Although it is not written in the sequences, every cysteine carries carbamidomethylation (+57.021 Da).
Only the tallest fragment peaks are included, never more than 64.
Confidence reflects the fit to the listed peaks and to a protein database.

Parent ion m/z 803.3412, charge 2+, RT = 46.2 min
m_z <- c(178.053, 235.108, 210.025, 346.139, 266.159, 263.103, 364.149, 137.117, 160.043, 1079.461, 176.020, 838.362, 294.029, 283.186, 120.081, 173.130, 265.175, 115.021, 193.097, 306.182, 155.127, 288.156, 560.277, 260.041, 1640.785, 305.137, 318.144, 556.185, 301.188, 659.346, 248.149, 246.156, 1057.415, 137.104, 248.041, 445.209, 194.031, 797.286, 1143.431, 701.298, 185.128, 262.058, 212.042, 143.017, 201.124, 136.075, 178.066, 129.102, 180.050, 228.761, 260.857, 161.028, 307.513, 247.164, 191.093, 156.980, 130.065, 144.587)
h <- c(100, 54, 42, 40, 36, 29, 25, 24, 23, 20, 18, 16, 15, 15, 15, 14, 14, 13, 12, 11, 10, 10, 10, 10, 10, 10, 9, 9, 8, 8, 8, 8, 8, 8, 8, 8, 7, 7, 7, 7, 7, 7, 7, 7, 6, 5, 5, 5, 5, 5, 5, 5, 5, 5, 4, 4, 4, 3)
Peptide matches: {"DFTVSAM[+15.9949]HGDMDQK[+8.0142]": 0.90}
PTMs: oxidation on M7 and a heavy SILAC label on K14 | Precursor error: -0.7 ppm | Matched intensity: 40% | Cleavages seen: 6 of 13 | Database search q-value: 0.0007 | Protein match: Eukaryotic initiation factor 4A-I (EIF4A1, P60842) | Organism: Homo sapiens | Observed mass: 1604.668 Da | Residues the ladder does not order: D1-F2, V4-M7, G9-D12
Interpreted peaks: a2 at 235.108, b3-H2O at 346.139, y2-NH3 at 266.159, b2 at 263.103, b3 at 364.149, y1-H2O at 137.117, y10-CH4SO at 1079.461, y7 at 838.362, y2 at 283.186, F immonium at 120.081, y2-H2O at 265.175, y1 at 155.127, int TVS at 288.156, b4-H2O at 445.209, y6 at 701.298

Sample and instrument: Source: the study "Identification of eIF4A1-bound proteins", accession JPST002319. Source organism: Homo sapiens. Proteins were subjected to digestion with trypsin. The data come from Q Exactive.